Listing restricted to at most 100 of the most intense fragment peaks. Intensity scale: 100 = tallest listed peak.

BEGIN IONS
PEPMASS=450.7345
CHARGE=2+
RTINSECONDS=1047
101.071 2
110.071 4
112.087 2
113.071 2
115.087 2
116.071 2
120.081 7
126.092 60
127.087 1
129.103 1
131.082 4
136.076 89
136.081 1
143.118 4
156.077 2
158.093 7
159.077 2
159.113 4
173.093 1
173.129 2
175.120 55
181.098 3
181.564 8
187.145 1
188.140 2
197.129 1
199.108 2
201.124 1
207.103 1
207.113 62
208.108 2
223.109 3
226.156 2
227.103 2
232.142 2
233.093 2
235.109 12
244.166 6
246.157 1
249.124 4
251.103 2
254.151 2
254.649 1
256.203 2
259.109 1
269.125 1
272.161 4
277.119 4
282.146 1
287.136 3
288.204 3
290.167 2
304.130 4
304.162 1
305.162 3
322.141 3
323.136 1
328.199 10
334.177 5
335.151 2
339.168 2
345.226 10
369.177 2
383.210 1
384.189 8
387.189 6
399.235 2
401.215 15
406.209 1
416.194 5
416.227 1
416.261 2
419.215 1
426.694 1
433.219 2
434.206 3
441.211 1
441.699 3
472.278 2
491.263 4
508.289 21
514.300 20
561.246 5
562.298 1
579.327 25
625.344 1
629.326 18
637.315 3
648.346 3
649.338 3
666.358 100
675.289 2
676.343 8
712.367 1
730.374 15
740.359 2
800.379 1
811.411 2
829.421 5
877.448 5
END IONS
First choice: AYSAYK[+42.0106]R (secure)
Modified residues: acetylation on K6; Calculated monoisotopic mass: 899.4501 Da; Precursor mass error: +4.8 ppm; Share of listed intensity explained: 68%; Bonds covered: 6 of 6; Organism: Saccharomyces cerevisiae; Neutral mass: 899.454 Da; Order not shown by the fragments: none
Peak identities: 175.12 y1 +R; 345.23 y2 +K[+42.0106]; 508.29 y3 +Y; 579.33 y4 +A; 290.17 y4^2; 666.36 y5 +S; 829.42 y6 +Y; 235.11 b2 +AY; 322.14 b3 +S; 158.09 y1-NH3; 328.20 y2-NH3; 491.26 y3-NH3; 562.30 y4-NH3; 648.35 y5-H2O; 649.34 y5-NH3; 811.41 y6-H2O; 406.21 y6-H2O^2; 304.13 b3-H2O; 207.11 a2; 131.08 internal-SA-CO; 159.08 internal-SA; 223.11 internal-YS-CO; 233.09 internal-YS-H2O; 251.10 internal-YS; 334.18 internal-YK[+42.0106]; 112.09 Imm-R-NH3; 126.09 Imm-K(ac)-NH3; 136.08 Imm-Y; 143.12 Imm-K(ac)

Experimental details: The sample material stems from Saccharomyces cerevisiae. Enzyme: trypsin. Fragmentation: HCD; instrument: Orbitrap Eclipse.